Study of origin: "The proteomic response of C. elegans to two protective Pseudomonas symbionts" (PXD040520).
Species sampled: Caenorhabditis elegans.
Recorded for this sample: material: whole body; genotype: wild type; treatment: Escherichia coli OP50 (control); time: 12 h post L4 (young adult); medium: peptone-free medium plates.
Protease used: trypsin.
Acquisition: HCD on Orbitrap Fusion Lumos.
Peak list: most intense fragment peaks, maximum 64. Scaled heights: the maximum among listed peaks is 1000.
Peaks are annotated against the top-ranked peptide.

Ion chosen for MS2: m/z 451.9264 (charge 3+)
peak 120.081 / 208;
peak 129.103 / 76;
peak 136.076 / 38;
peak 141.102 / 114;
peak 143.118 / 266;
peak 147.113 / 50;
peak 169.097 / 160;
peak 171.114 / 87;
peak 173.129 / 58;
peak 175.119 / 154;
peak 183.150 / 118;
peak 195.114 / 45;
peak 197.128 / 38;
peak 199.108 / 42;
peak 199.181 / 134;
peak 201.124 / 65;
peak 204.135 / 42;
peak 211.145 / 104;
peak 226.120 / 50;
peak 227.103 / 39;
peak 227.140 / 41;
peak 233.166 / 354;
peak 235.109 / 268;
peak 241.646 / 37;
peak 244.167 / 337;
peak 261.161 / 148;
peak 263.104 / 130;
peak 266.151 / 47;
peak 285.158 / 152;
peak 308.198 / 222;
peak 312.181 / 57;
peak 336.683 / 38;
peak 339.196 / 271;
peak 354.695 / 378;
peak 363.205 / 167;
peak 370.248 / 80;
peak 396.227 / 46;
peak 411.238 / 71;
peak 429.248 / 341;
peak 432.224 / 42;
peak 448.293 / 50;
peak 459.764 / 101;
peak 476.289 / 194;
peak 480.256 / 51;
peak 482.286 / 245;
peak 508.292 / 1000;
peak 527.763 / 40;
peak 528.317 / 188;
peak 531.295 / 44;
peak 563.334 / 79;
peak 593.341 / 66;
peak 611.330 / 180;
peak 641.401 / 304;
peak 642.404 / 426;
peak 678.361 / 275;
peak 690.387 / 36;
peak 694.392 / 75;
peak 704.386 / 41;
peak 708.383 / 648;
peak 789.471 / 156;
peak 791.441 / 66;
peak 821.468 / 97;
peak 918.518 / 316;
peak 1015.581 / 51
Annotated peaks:
- y1, 175.119
- y2, 312.181
- y4, 482.286
- y4++, 241.646
- y5, 611.330
- y6, 708.383
- y6++, 354.695
- y7, 821.468
- y7++, 411.238
- y8, 918.518
- y8++, 459.764
- y9, 1015.581
- y9++, 508.292
- b2, 171.114
- a2, 143.118
- int(PA-CO), 141.102
- int(PA), 169.097
- int(LP-CO), 183.150
- int(PP), 195.114
- int(PE-CO), 199.108
- int(LP), 211.145
- int(PE), 227.103
- int(PAP), 266.151
- int(PPL), 308.198
- int(PAPP), 363.205
- int(PAPPL), 476.289
Call: GLPAPPLPEGLHR
ID confidence: confident
Not ruled out: -
Mods: none | Elemental formula: C62H100N18O16 | Calculated mass: 1352.7565 Da | Precursor error: +0.7 ppm | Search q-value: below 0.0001 | Source protein: GHMP kinase C-terminal domain-containing protein (mvk-1, A0A8S4QB65) | Location: 281-293 | Organism: Caenorhabditis elegans | Neutral mass: 1352.757 Da | Stretches of unproven order: G1-L2, P3-A4, G10-L11